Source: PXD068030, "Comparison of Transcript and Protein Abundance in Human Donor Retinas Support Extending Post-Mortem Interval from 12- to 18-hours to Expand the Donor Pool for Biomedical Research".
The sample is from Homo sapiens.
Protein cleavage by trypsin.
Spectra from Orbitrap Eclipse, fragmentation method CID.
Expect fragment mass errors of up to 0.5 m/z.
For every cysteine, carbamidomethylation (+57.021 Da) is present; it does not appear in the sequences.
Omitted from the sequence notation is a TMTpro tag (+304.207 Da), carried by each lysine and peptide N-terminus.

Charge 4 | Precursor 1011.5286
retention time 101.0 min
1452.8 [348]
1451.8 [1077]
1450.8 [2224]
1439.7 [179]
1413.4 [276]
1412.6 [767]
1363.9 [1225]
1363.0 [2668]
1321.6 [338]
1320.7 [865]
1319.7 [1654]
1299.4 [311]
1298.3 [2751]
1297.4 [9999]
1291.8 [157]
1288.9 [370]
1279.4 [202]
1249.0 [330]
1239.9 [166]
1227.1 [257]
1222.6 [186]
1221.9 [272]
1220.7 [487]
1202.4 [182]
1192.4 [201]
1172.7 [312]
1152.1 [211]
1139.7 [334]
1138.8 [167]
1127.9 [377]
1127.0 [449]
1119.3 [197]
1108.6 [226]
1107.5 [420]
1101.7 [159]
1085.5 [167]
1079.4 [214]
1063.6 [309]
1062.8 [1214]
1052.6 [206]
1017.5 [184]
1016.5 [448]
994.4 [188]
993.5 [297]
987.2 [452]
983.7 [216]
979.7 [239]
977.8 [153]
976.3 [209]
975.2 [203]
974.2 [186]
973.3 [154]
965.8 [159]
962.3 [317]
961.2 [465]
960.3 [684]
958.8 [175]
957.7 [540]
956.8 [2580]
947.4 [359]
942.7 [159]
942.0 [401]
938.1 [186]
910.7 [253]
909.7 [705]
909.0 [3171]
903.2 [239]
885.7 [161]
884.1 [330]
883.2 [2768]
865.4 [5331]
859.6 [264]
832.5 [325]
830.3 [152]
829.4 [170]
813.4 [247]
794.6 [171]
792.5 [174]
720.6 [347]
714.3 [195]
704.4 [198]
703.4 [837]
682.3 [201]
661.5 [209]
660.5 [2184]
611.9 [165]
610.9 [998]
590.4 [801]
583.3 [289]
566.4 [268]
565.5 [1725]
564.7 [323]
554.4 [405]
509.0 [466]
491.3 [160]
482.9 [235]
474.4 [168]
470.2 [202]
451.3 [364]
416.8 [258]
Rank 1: DAVLEDCLVMPDQEIVFPLDMGIVGHVAHSK - 99%
Mods: only the fixed ones | Monoisotopic mass: 4042.0863 Da | Error: -0.3 ppm | Explained intensity: 61% | Cleavages seen: 12 of 30 | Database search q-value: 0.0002 | From protein: Rod cGMP-specific 3',5'-cyclic phosphodiesterase subunit alpha (PDE6A, P16499) | Measured neutral mass: 4042.085 Da
What each peak is:
| m/z | ion |
|---|---|
| 451.3 | y1 |
| 883.2 | y14(2+) |
| 956.8 | y15(2+) |
| 1062.8 | y17(2+) |
| 1297.4 | y21(2+) |
| 865.4 | y21(3+) |
| 1363.0 | y22(2+) |
| 909.0 | y22(3+) |
| 590.4 | b3 |
| 703.4 | b4 |
| 832.5 | b5 |
| 947.4 | b6 |
| 1107.5 | b7 |
| 1220.7 | b8 |
| 610.9 | b8(2+) |
| 1319.7 | b9 |
| 660.5 | b9(2+) |
| 1450.8 | b10 |
| 704.4 | b4 13C |
| 1108.6 | b7 13C |
| 1221.9 | b8 13C |
| 1320.7 | b9 13C |
| 1451.8 | b10 13C |